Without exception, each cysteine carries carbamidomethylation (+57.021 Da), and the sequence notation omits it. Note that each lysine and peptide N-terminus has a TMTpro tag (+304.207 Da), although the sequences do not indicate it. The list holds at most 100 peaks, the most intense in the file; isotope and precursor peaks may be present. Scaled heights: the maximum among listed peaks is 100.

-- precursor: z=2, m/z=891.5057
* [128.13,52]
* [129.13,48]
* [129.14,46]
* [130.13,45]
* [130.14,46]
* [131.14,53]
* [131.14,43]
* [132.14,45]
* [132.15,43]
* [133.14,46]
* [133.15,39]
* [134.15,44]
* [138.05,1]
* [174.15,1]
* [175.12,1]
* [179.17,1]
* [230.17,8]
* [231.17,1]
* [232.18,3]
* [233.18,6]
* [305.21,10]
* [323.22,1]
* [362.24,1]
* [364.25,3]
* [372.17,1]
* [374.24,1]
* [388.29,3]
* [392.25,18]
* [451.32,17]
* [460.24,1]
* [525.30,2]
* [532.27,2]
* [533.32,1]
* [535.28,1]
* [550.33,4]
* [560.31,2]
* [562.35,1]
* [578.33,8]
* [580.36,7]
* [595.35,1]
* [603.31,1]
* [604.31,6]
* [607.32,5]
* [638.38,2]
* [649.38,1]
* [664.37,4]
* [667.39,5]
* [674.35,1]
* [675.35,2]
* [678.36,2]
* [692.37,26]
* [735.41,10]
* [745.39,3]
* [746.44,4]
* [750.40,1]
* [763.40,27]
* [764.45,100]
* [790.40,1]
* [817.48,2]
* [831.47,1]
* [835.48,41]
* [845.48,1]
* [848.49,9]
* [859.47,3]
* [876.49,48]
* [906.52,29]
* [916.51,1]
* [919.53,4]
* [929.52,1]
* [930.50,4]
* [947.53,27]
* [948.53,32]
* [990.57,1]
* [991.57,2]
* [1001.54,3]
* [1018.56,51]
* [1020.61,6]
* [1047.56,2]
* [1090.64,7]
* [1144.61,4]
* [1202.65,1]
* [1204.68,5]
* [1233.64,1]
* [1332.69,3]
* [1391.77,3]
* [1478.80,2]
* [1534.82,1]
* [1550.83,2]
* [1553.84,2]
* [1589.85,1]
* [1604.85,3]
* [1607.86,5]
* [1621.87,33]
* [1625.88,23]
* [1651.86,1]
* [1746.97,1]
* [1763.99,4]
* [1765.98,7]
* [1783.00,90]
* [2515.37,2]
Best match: SWNALAAPSEK
Confidence: 0.99
PTMs: only the fixed ones
Molecular formula: C68[13C]14H130N16[15N]4O23
Precursor mass error: -0.0 ppm
Bond coverage: 10 of 10
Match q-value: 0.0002
Organism: Rattus norvegicus
Fragment assignments:
m/z 764.45: y4
m/z 131.14: tag reporter
m/z 128.13: tag reporter
m/z 1018.56: b7
m/z 129.13: tag reporter
m/z 876.49: b5
m/z 130.14: tag reporter
m/z 133.14: tag reporter
m/z 129.14: tag reporter
m/z 132.14: tag reporter
m/z 130.13: tag reporter
m/z 134.15: tag reporter
m/z 132.15: tag reporter
m/z 131.14: tag reporter
m/z 835.48: y5
m/z 133.15: tag reporter
m/z 948.53: b6 13C
m/z 906.52: y6
m/z 763.40: b4
m/z 947.53: b6
m/z 692.37: b3
m/z 392.25: b1
m/z 451.32: y1
m/z 735.41: a4
m/z 305.21: tag ion
m/z 848.49: a5
m/z 578.33: b2
m/z 1090.64: y8
m/z 580.36: y2
m/z 667.39: y3
m/z 1204.68: y9
m/z 550.33: a2
m/z 746.44: y4-18
m/z 930.50: b6-17
m/z 664.37: a3
m/z 919.53: a6
m/z 1001.54: b7-17
m/z 745.39: b4-18
m/z 364.25: a1
m/z 560.31: b2-18
m/z 817.48: y5-18
m/z 990.57: a7
m/z 1202.65: b9
m/z 372.17: int. WNA
m/z 562.35: y2-18
m/z 674.35: b3-18
m/z 929.52: b6-18
m/z 649.38: y3-18

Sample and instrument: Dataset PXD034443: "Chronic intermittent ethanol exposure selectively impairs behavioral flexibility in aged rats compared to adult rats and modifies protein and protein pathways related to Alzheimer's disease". Sample species: Rattus norvegicus. Sample conditions: material: hippocampus; time: aged (70 weeks old at start); tmt mix: ethanol gavage and water gavage rats; fraction: 10. The digesting enzyme was trypsin. Source instrument: Q Exactive HF.